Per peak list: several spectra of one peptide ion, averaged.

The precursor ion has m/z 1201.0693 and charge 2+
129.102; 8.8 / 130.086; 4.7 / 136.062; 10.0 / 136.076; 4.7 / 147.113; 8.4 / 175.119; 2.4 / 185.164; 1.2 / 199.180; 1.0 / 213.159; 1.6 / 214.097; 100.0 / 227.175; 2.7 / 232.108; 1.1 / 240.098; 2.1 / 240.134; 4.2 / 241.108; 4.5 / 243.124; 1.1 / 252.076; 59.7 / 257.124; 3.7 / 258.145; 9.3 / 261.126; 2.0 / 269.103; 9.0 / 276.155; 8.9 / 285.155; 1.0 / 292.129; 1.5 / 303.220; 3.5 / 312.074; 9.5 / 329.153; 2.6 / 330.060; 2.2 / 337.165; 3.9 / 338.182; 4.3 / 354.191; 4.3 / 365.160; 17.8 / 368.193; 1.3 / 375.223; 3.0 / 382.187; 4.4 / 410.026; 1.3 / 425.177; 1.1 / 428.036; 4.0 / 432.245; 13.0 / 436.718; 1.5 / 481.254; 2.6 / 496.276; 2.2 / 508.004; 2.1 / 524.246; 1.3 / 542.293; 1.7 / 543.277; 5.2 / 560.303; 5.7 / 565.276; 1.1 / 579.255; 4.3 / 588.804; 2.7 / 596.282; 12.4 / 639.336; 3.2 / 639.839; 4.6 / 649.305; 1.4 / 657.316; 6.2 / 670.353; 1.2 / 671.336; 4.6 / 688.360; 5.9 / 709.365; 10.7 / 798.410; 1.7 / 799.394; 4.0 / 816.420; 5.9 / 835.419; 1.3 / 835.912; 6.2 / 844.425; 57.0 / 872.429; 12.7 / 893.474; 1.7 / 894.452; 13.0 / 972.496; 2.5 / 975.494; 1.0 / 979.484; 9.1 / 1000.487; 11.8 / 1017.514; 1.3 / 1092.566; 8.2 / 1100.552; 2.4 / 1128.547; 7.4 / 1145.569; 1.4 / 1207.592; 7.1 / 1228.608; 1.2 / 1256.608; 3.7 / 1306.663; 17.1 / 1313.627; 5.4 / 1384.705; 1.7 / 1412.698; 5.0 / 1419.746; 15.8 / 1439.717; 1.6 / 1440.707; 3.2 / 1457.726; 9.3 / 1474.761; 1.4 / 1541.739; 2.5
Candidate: S(ph)IEKARH(ph)LVDLYQQQGVEK, secure, 99%
Modifications: phosphorylation on S1 and phosphorylation on H7; Chemical formula: C98H163N29O37P2; Cleavages seen: 12 of 18; From protein: Transaldolase A (talA, P0A867); Location: 107-125; Protein's organism: Escherichia coli
Fragment ions: y1 (147.113), y2 (276.155), y3 (375.223), y4 (432.245), y5 (560.303), y6 (688.360), y7 (816.420), y8 (979.484), y9 (1092.566), y10 (1207.592), y11 (1306.663), y12 (1419.746), y1-H2O (129.102), y1-NH3 (130.086), y2-H2O (258.145), y5-H2O (542.293), y5-NH3 (543.277), y6-H2O (670.353), y6-NH3 (671.336), y7-H2O (798.410), y7-NH3 (799.394), b14-H3PO4^2 (872.429), int. QGV (285.155), imm. Y (136.076)

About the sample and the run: The sample under study is from Escherichia coli. MS2 fragmentation method: HCD.